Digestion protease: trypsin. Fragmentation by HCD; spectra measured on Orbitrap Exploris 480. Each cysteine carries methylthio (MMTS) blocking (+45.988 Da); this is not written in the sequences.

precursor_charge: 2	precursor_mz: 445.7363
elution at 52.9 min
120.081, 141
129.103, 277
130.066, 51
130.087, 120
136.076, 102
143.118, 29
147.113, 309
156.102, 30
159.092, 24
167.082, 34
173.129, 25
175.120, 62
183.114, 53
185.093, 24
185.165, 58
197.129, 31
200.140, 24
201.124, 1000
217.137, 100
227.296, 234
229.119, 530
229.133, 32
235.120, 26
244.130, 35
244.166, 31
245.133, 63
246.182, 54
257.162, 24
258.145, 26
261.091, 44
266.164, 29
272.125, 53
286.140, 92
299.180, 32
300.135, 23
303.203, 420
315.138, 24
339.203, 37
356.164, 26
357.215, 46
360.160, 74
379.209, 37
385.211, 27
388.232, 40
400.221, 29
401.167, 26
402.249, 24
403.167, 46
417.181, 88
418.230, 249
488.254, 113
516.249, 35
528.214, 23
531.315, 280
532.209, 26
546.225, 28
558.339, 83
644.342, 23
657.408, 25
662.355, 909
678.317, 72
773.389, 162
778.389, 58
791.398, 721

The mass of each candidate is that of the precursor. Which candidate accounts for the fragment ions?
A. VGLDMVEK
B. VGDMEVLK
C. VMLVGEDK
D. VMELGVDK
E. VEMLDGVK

The answer is E. A count of matched b and y ions gives 4 for A, 5 for B, 2 for C, 6 for D and 10 for E.

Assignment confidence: near certain
Marked peaks: y1-18 at 129.10 | y1-17 at 130.09 | y1 at 147.11 | a2 at 201.12 | internal ML-28 at 217.14 | b2 at 229.12 | internal ML at 245.13 | y2 at 246.18 | internal EM at 261.09 | y5^2+ at 266.16 | internal DGV at 272.13 | internal LDG at 286.14 | y3 at 303.20 | b3 at 360.16 | internal LDGV at 385.21 | y4-18 at 400.22 | internal MLDG at 417.18 | y4 at 418.23 | y5 at 531.32 | y6-18 at 644.34 | y6 at 662.36 | y7-18 at 773.39 | y7 at 791.40